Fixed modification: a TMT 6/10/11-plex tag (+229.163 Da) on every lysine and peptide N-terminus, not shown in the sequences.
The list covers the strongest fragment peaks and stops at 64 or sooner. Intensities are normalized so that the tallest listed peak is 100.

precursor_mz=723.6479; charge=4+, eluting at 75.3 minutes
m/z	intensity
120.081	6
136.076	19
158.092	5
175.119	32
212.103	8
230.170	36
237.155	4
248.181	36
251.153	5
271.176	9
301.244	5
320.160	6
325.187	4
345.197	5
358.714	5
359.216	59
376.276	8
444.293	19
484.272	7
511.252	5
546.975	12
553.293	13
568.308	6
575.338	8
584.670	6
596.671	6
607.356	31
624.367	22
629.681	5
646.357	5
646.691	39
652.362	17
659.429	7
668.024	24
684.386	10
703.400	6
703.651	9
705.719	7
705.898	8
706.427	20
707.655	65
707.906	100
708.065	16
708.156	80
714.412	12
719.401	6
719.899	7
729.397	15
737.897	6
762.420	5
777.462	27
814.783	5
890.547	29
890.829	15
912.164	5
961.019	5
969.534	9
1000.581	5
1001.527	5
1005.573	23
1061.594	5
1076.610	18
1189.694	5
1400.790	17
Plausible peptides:
#1 DRPFM[+15.9949]GGQKPNLADLAVYGVLR, 99%
PTMs: oxidation on M5
Molecular formula: C124[13C]8H213N33[15N]2O35S
Theoretical neutral mass: 2890.5893 Da
Error: -9.3 ppm
Share of listed intensity explained: 64%
Backbone bonds with an ion: 13 of 21
Order not shown by the fragments: P3-M5, G6-K9, P10-N11, G19-L21
Annotated peaks: prec-CH4SO^4+i 707.91; prec-CH4SO^4+2i 708.16; prec-CH4SO^4 707.66; cleaved tag 230.17; y1 175.12; y5 607.36; y8 890.55; y7 777.46; b14^3 668.02; y9 1005.57; y6 706.43; immonium Y 136.08; y4 444.29; y10 1076.61; y13 1400.79; b16^3 729.40; y2-NH3 271.18; b2-NH3 484.27; b15^3 705.72; b9-NH3^2 737.90; b11^3 568.31; internal VYG 320.16; immonium F 120.08; prec-NH3^4 719.40; b2^2 251.15; y11 1189.69; b1 345.20; b13^3 629.68; b14^2 1001.53; b17^3 762.42; y1-NH3 158.09; y17^2 1000.58; internal PNLAD 511.25; internal PNL 325.19

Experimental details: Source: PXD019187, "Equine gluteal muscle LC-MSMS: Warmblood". The biological material was derived from Equus caballus. Recorded for this sample: strain: Warmblood; material: gluteus medius muscle; mixed groups: myofibrillar myopathy and control horses in one TMT10 set; extract: RIPA buffer protein extract, tryptic peptides. The peptides result from digestion with trypsin. Spectra from Q Exactive HF.